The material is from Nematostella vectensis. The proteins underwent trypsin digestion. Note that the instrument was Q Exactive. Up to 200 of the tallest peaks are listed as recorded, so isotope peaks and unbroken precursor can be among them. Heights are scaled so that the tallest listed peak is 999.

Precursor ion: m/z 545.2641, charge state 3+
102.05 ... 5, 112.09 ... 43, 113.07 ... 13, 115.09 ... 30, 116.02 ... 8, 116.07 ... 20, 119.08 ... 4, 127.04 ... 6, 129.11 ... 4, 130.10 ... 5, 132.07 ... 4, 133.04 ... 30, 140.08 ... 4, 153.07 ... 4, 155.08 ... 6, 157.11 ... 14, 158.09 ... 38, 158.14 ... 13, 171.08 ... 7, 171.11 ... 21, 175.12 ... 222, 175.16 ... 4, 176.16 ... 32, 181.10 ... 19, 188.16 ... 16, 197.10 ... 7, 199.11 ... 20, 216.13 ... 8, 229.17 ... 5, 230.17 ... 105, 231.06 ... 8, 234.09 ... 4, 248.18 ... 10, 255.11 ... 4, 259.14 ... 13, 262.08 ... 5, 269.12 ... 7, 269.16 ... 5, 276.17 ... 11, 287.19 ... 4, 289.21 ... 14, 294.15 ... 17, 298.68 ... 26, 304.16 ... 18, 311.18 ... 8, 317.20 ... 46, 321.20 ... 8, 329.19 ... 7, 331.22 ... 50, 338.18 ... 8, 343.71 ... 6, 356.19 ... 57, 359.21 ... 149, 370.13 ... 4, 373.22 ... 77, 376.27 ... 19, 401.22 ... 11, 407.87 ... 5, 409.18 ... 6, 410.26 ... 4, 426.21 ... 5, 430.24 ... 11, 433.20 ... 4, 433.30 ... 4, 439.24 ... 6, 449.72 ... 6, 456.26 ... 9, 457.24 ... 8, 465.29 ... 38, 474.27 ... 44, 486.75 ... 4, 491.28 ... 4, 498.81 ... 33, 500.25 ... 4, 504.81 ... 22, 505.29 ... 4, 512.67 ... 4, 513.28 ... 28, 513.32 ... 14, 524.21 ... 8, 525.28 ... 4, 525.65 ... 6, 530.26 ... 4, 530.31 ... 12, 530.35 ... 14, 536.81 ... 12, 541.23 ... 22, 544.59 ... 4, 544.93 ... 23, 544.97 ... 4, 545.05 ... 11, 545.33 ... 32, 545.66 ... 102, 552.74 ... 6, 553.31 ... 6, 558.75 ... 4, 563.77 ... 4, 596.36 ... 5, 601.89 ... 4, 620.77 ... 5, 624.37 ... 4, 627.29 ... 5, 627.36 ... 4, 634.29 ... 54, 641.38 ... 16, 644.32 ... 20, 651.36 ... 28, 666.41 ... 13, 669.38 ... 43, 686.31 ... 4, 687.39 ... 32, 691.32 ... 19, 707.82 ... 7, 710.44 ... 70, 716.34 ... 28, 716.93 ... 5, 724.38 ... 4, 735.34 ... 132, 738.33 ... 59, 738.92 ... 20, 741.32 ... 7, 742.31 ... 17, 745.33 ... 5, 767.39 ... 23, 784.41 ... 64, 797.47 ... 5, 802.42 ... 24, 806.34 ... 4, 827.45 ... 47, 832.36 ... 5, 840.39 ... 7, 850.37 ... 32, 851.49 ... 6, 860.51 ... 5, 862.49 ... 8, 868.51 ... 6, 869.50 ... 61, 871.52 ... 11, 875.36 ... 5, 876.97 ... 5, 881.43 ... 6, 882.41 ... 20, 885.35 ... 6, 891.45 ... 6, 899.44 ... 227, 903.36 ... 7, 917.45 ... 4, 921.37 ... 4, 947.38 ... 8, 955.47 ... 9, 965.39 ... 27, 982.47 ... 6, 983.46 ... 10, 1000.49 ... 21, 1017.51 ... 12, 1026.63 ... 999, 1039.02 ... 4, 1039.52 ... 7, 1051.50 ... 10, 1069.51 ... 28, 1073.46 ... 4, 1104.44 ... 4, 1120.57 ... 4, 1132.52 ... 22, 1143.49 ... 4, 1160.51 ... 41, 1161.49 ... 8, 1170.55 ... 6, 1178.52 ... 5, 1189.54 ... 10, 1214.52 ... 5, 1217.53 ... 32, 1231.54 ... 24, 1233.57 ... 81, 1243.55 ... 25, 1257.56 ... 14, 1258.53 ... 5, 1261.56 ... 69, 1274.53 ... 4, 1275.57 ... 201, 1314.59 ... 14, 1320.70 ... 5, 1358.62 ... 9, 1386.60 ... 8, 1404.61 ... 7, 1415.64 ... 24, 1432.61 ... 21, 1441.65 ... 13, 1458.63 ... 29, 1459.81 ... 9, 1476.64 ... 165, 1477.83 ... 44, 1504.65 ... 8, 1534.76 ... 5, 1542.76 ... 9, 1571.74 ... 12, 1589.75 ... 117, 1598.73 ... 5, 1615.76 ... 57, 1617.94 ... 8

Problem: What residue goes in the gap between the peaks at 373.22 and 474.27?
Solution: The spacing of 101.05 matches threonine (T), whose residue mass is 101.05.

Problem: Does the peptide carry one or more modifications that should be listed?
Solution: Yes. Mods: a TMT 6/10/11-plex tag on the N-terminus and carbamidomethylation on C8.

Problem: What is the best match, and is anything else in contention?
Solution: (+229.16)-EPGRDDTC(+57.02)TPTR, 0.99

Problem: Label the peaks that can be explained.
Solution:
Imm-E: 102.05
Imm-R-17: 112.09
Imm-R: 129.11
Imm-C(cam): 133.04
y1-18: 157.11
y1-17: 158.09
y1: 175.12
intact tag: 230.17
y2-17: 259.14
y2: 276.17
int PGR: 311.18
a1: 331.22
y3-17: 356.19
b1: 359.21
y3: 373.22
int PGRD: 426.21
b2: 456.26
y4-17: 457.24
y4: 474.27
b3: 513.28
int PGRDD: 541.23
y9-17^2+: 552.74
y5: 634.29
b4: 669.38
y6: 735.34
b5-17: 767.39
b5: 784.41
y7-18: 832.36
y7: 850.37
b6-18: 881.43
b6-17: 882.41
b6: 899.44
y8-18: 947.38
y8: 965.39
b7-18: 982.47
b7-17: 983.46
b7: 1000.49
a8: 1132.52
b8-17: 1143.49
b8: 1160.51
y10-17: 1161.49
y10: 1178.52
a9: 1233.57
b9-18: 1243.55
y11-18: 1257.56
b9: 1261.56
y11: 1275.57
b10: 1358.62
b11-18: 1441.65

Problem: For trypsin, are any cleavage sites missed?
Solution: 1, on the C-terminal side of R4.

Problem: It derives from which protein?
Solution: ADAM10 endopeptidase (NEMVEDRAFT_v1g175837, A7SZR7), residues 569 to 580.

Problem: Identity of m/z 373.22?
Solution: Identity of m/z 373.22: y3 - the last 3 residues (PTR), charge 1+.